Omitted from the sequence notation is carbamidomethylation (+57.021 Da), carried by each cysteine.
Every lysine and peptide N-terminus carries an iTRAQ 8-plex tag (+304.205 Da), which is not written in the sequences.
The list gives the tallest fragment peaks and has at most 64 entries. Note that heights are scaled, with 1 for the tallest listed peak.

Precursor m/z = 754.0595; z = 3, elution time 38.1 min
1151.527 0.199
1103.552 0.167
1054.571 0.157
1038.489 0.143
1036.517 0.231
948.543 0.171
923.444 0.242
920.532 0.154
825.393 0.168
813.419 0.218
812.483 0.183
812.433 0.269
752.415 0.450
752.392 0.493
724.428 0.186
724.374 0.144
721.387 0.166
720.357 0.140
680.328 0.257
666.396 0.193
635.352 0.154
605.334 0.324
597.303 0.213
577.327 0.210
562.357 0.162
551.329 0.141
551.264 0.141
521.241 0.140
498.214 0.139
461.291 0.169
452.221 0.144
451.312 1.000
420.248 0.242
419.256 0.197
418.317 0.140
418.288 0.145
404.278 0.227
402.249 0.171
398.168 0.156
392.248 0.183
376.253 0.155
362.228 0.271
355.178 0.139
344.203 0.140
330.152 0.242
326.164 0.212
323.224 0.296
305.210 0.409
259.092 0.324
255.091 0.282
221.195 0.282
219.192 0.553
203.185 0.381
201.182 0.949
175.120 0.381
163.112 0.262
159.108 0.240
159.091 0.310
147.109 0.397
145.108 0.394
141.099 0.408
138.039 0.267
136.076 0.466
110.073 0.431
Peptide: GGWFPVEEEIGPQQLNR (99%)
Matched intensity: 17%; Bonds covered: 9 of 16; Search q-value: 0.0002; Measured neutral mass: 2259.157 Da
Peak assignments:
immonium W 159.091
y1 175.120
b1 362.228
y3 402.249
b2 419.256
b3 605.334
b4 752.392
y7 812.433
a6 920.532
b6 948.543
y9 1054.571

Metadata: In terms of species, the sample is from Arachis hypogaea. Recorded for this sample: run type: fraction series; material: shell; extract: high-pH reversed-phase peptide fraction; itraq channels: mixed treatment conditions. Peptides were produced with trypsin as the protease. Which instrument? TripleTOF 5600.